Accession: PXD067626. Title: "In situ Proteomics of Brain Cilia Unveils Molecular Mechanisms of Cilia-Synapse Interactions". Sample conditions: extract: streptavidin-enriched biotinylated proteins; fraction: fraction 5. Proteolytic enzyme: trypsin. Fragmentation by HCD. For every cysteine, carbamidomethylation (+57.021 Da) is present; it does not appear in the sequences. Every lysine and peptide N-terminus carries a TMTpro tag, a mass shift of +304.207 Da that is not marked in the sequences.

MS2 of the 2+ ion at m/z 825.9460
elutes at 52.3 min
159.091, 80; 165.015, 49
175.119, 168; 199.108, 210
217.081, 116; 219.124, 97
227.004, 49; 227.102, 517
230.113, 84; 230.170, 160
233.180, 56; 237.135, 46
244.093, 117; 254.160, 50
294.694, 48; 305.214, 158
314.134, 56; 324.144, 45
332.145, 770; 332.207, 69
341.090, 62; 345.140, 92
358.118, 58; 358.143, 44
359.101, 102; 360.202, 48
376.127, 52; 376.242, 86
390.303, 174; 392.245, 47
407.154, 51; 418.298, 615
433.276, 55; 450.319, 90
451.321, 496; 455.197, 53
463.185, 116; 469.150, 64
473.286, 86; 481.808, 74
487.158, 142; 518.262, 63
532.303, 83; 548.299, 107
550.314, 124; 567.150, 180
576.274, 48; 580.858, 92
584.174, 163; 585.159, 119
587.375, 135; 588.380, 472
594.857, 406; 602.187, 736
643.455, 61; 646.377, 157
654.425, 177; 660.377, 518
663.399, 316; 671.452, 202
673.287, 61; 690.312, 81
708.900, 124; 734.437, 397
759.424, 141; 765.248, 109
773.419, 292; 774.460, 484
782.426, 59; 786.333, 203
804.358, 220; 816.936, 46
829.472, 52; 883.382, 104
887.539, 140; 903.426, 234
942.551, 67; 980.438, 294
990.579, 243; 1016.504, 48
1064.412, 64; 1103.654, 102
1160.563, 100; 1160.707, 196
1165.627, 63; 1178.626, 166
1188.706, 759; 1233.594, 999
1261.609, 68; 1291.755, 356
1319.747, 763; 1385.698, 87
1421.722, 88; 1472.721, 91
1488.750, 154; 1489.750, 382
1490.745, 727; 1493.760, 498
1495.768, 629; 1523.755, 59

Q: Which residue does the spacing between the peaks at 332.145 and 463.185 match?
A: The interval measures 131.040 and matches methionine (M), residue mass 131.040.

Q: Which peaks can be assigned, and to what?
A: y(3) (332.145), y(4) (463.185), y(7) (786.333), y(8) (883.382), y(9) (980.438), y(11) (1233.594), b(1) (418.298), b(3) (671.452), b(6) 2+ (481.808), b(8) (1188.706), b(8) 2+ (594.857), b(9) (1319.747), b(9) 2+ (660.377), b(10) 2+ (708.900), b(11) 2+ (773.419), y(2)-H2O (217.081), y(3)-H2O (314.134), b(3)-NH3 (654.425), a(1) (390.303), a(3) (643.455), a(8) (1160.707), a(9) (1291.755), precursor-H2O 2+ (816.936), int PEM (358.143), int PPEM (455.197), int PPPPE (518.262), cleaved tag (305.214)

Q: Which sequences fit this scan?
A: LPRPPPPEMPES [99%]

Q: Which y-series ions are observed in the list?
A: y3, y4, y7, y8, y9 and y11.

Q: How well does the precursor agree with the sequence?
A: Against the calculated m/z of 825.9459, the error is +0.2 ppm.

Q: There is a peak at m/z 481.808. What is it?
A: You are looking at b(6) 2+ at m/z 481.808, which corresponds to the first 6 residues (LPRPPP), charge 2+.

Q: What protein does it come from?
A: Solute carrier family 25 member 3 (Slc25a3, Q8VEM8), residues 337 to 348.